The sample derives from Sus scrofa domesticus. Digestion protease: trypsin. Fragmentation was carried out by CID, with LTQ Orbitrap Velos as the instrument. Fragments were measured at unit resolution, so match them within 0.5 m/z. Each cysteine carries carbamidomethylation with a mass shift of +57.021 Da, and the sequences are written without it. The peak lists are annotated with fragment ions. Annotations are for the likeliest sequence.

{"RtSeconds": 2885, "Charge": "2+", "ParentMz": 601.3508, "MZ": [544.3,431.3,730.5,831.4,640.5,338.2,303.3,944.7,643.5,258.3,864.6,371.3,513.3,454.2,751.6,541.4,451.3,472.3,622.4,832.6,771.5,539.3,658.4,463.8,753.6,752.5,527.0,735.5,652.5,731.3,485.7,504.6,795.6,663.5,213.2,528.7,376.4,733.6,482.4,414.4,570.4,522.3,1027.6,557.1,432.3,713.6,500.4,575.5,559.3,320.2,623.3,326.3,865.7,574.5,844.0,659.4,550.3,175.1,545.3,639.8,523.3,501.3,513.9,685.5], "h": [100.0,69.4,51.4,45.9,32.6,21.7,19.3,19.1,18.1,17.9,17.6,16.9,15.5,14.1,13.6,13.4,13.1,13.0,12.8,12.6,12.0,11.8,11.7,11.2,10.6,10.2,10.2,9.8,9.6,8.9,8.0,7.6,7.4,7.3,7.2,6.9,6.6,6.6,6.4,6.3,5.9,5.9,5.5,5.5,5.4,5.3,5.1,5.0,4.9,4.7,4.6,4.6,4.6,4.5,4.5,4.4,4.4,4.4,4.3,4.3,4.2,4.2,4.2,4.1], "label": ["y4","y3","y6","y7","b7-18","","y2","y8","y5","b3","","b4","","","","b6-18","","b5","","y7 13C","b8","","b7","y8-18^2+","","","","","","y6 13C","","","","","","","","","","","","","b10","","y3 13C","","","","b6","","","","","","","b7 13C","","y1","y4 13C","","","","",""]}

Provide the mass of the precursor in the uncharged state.
1200.687 Da; that is (m/z − 1.00728) times 2.

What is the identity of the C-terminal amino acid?
Arginine, R.

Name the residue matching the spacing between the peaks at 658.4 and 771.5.
A gap of 113.1 fits leucine or isoleucine (L/I), residue mass 113.1.

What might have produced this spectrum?
SAVLTSVLQQR (99%)

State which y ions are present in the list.
y1, y2, y3, y4, y5, y6, y7 and y8.

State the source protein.
Membrane cofactor protein (LOC100736569, A0A8D1VQH9), residues 52 to 62; it is shared, with other genes numbering 1.

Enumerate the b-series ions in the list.
b3, b4, b5, b6, b7, b8 and b10.